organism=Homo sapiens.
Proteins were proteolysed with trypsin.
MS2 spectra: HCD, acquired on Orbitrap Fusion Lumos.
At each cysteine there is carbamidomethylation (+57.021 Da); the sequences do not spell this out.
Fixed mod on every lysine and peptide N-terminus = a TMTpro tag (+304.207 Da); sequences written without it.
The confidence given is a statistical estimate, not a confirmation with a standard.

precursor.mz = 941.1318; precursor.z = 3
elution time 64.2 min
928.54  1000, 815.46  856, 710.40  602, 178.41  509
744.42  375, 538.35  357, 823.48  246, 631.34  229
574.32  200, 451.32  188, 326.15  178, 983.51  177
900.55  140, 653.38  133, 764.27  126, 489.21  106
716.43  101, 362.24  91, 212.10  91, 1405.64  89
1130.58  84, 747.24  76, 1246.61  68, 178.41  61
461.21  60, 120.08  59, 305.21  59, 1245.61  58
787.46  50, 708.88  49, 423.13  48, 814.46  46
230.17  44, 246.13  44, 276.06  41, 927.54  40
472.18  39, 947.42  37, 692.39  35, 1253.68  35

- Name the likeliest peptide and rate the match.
  GPDGLALPNNYCDFCLGDSK, 99%

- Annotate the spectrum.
  928.54,b7
815.46,b6
710.40,y4
744.42,b5
538.35,y2
823.48,y5
631.34,b4
574.32,b3
451.32,y1
326.15,int(PNN)
983.51,y6
900.55,a7
653.38,y3
764.27,int(PNNYCD)
489.21,int(PNNY)
716.43,a5
362.24,b1
212.10,int(PN)
1405.64,y9
1130.58,y7
1246.61,y8 iso1
120.08,imm(F)
305.21,intact tag
1245.61,y8
787.46,a6
423.13,int(CDF)
276.06,int(CD)
947.42,y13^2
692.39,y4-H2O
1253.68,b10

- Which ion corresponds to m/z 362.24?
  The ion b1 accounts for m/z 362.24: the first residue (G), charge 1+.

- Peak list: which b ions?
  b1, b3, b4, b5, b6, b7 and b10.

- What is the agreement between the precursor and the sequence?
  By calculation the m/z is 941.1309, which means an error of +1.0 ppm.